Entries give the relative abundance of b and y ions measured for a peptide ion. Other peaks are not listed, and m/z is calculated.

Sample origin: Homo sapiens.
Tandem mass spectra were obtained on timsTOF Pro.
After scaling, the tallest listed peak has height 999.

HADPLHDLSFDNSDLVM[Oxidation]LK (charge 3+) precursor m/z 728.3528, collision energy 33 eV
(209.103,154) "b(2)"
(260.197,219) "y(2)"
(324.130,222) "b(3)"
(336.167,149) "b(6)++"
(393.680,999) "b(7)++"
(407.232,179) "y(3)"
(450.222,330) "b(8)++"
(468.247,227) "y(8)++"
(493.738,444) "b(9)++"
(506.301,271) "y(4)"
(534.267,420) "b(5)"
(567.272,184) "b(10)++"
(599.295,149) "y(10)++"
(619.385,114) "y(5)"
(624.786,352) "b(11)++"
(671.326,157) "b(6)"
(681.807,149) "b(12)++"
(725.323,203) "b(13)++"
(734.412,103) "y(6)"
(782.837,108) "b(14)++"
(786.353,179) "b(7)"
(821.444,32) "y(7)"
(825.396,165) "y(14)++"
(839.379,162) "b(15)++"
(888.913,203) "b(16)++"
(899.437,192) "b(8)"
(930.464,162) "y(16)++"
(935.487,149) "y(8)"
(962.431,273) "b(17)++"
(986.469,157) "b(9)"
(987.977,114) "y(17)++"
(1018.973,70) "b(18)++"
(1023.496,187) "y(18)++"
(1050.514,246) "y(9)"
(1197.582,30) "y(10)"
(1248.564,30) "b(11)"
(1284.614,127) "y(11)"

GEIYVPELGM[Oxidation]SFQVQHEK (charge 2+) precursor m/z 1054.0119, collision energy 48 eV
(300.155,666) "b(3)"
(413.214,690) "y(3)"
(463.219,868) "b(4)"
(541.273,606) "y(4)"
(562.287,868) "b(5)"
(640.341,262) "y(5)"
(659.340,297) "b(6)"
(768.400,511) "y(6)"
(788.383,131) "b(7)"
(901.467,654) "b(8)"
(915.468,999) "y(7)"
(958.488,345) "b(9)"
(1002.500,428) "y(8)"
(1206.557,297) "y(10)"
(1448.684,963) "y(12)"
(1545.737,119) "y(13)"

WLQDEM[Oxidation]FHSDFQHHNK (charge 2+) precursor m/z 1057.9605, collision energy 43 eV
(300.171,717) "b(2)"
(398.215,999) "y(3)"
(535.274,858) "y(4)"
(543.256,630) "b(4)"
(663.332,391) "y(5)"
(810.401,434) "y(6)"
(1012.460,478) "y(8)"
(1103.462,109) "b(8)"
(1149.518,282) "y(9)"
(1296.587,130) "y(10)"
(1305.521,456) "b(10)"
(1580.647,119) "b(12)"